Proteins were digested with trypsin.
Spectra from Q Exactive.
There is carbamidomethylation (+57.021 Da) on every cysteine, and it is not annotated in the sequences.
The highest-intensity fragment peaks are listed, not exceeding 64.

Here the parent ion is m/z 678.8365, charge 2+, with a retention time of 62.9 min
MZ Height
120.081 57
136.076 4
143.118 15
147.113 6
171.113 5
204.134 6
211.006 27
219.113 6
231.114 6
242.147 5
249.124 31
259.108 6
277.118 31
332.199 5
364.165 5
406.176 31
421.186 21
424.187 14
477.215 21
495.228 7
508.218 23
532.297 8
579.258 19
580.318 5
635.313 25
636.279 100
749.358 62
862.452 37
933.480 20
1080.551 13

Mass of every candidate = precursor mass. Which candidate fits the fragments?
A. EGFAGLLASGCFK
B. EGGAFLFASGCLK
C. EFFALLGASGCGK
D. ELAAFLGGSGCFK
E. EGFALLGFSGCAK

C

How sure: confident
Annotated peaks: y1 at 147.113 | y2 at 204.134 | y3 at 364.165 | y4 at 421.186 | y5 at 508.218 | y6 at 579.258 | y7 at 636.279 | y8 at 749.358 | y9 at 862.452 | y10 at 933.480 | y11 at 1080.551 | b2 at 277.118 | b3 at 424.187 | b4 at 495.228 | b2-H2O at 259.108 | b3-H2O at 406.176 | b4-H2O at 477.215 | a2 at 249.124 | internal LG-CO at 143.118 | internal LG at 171.113 | internal FA at 219.113 | internal FAL at 332.199 | imm F at 120.081